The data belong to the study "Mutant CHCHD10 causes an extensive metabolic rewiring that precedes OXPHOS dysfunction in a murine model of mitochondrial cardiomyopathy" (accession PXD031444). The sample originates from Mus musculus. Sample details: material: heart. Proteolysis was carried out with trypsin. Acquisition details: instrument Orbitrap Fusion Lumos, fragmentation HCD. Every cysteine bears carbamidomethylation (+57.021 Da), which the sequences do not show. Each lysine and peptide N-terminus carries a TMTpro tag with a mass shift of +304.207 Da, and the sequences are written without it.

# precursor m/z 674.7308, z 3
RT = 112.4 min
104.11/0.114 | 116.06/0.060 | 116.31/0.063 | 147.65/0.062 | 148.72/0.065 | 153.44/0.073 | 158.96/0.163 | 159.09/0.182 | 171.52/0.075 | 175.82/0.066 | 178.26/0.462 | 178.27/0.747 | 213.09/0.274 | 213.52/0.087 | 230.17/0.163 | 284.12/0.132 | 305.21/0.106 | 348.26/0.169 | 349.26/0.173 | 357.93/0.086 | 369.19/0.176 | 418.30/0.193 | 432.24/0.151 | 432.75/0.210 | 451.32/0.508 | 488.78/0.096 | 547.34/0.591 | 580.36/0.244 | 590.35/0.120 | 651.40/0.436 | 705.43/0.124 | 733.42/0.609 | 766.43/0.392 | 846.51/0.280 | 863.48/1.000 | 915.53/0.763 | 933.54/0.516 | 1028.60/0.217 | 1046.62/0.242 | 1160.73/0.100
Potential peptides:
1) LEWLSLLPDAEK (confident, 99%)
Molecular formula: C82[13C]14H154N16[15N]4O26 | Calculated monoisotopic mass: 2021.1694 Da | Precursor mass error: +0.6 ppm | Bond coverage: 11 of 11 | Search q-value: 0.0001 | Taxon: Mus musculus | Residues whose order the peaks leave open: none
Peaks accounted for: 451.32 [y1], 580.36 [y2], 651.40 [y3], 766.43 [y4], 863.48 [y5], 432.24 [y5 2+], 488.78 [y6 2+], 418.30 [b1], 547.34 [b2], 733.42 [b3], 846.51 [b4], 933.54 [b5], 1046.62 [b6], 915.53 [b5-H2O], 1028.60 [b6-H2O], 705.43 [a3], 213.09 [internal PD], 284.12 [internal PDA], 159.09 [imm(W)], 305.21 [intact tag]